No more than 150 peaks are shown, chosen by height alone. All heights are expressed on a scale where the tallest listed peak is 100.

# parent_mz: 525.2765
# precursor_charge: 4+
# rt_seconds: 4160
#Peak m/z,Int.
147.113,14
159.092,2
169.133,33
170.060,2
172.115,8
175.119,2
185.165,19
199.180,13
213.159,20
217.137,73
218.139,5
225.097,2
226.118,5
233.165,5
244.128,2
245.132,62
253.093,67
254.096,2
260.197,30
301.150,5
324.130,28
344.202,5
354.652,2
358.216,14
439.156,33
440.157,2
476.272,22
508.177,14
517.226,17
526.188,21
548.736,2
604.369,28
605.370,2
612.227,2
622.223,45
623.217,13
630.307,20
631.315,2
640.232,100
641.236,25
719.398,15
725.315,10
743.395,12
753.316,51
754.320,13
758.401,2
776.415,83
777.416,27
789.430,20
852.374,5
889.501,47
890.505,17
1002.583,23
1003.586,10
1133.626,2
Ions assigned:
m/z 147.113: y1+ +K
m/z 260.197: y2+ +L
m/z 476.272: y4+ +TD
m/z 604.369: y5+ +K
m/z 719.398: y6+ +N[Deamidated]
m/z 776.415: y7+ +G
m/z 889.501: y8+ +I
m/z 1002.583: y9+ +L
m/z 1133.626: y10+ +M
m/z 253.093: b2+ +DH
m/z 324.130: b3+ +A
m/z 439.156: b4+ +D
m/z 640.232: b6+ +SN
m/z 753.316: b7+ +I
m/z 758.401: y7-H2O+
m/z 508.177: b5-H2O+
m/z 622.223: b6-H2O+
m/z 225.097: a2+
m/z 185.165: internal-IV-CO
m/z 213.159: internal-IV
m/z 217.137: internal-IM-CO
m/z 244.128: internal-N[Deamidated]K
m/z 245.132: internal-IM
m/z 301.150: internal-GN[Deamidated]K
m/z 344.202: internal-VIM
m/z 358.216: internal-IML
m/z 218.139: internal-IM-CO iso1
m/z 254.096: b2+ iso1
m/z 440.157: b4+ iso1
m/z 605.370: y5+ iso1
m/z 641.236: b6+ iso1
m/z 754.320: b7+ iso1
m/z 777.416: y7+ iso1
m/z 890.505: y8+ iso1
m/z 1003.586: y9+ iso1
Candidate: DHADSNIVIMLIGN[Deamidated]KTDLK
Probability: 98%
Chemical formula: C90H152N24O31S
Matched intensity: 82%
Bonds covered: 14 of 18
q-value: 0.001
Residues whose order the peaks leave open: D1-H2, S5-N6, V8-I9, T16-D17

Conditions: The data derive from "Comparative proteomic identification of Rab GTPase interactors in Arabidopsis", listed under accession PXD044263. The biological material was derived from Arabidopsis thaliana. Conditions of this sample: strain: Col-0; material: roots; treatment: naphthyl acetic acid; dose: 5 µM; time: 3 days after treatment (17 days growth); medium: 0.3x Murashige and Skoog, 1% sucrose, liquid; extract: anti-GFP co-immunoprecipitation of crosslinked microsomes. The digest was prepared with trypsin. What were the spectra measured on? Q Exactive.